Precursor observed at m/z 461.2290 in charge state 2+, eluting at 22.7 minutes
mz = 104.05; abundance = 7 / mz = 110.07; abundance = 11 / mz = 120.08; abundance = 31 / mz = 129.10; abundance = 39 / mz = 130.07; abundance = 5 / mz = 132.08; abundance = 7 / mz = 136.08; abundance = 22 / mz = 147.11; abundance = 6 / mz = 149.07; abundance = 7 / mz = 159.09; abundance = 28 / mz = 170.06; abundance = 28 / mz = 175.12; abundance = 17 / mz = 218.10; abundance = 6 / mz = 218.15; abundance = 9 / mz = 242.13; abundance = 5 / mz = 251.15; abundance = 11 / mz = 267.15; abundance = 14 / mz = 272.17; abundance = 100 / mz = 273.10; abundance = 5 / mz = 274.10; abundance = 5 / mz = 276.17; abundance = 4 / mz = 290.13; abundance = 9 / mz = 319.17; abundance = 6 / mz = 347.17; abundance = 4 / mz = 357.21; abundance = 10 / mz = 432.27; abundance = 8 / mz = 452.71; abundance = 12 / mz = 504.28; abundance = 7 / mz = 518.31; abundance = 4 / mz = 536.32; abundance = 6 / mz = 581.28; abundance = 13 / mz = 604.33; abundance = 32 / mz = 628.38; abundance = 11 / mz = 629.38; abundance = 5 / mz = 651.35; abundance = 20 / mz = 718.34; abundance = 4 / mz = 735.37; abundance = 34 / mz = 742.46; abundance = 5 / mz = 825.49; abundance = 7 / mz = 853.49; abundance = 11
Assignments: 147.11 -> y1 | 218.15 -> y2 | 604.33 -> y6 | 735.37 -> y7 | 129.10 -> y1-H2O | 718.34 -> y7-NH3 | 290.13 -> a2 | 452.71 -> p-NH3++ | 274.10 -> int GDT | 104.05 -> imm. M | 159.09 -> imm. W
Ranking:
  WMGDTLAK [99%]
Molecular formula: C41H64N10O12S
Theoretical neutral mass: 920.4426 Da
Mass error: +0.9 ppm
Intensity explained: 32%
Cleavages seen: 4 of 7
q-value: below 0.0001
From protein: Zinc metalloprotease (Amuc_1558, B2ULJ2)
Residues: 349-356
Observed mass: 920.443 Da

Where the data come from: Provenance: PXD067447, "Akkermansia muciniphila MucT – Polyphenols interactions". The sample was sourced from Akkermansia muciniphila ATCC BAA-835. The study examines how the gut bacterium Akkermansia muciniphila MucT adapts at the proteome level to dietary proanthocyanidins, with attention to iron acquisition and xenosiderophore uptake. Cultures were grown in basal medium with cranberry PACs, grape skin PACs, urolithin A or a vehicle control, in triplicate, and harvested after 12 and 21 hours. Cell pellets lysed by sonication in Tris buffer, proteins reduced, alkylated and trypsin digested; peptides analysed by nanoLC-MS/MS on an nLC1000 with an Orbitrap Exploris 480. Conditions of this sample: strain: MucT (ATCC BAA-835); material: cells; medium: basal medium; treatment: vehicle control; time: 12 h. For digestion, trypsin was used. MS2 spectra: HCD, acquired on Orbitrap Exploris 480.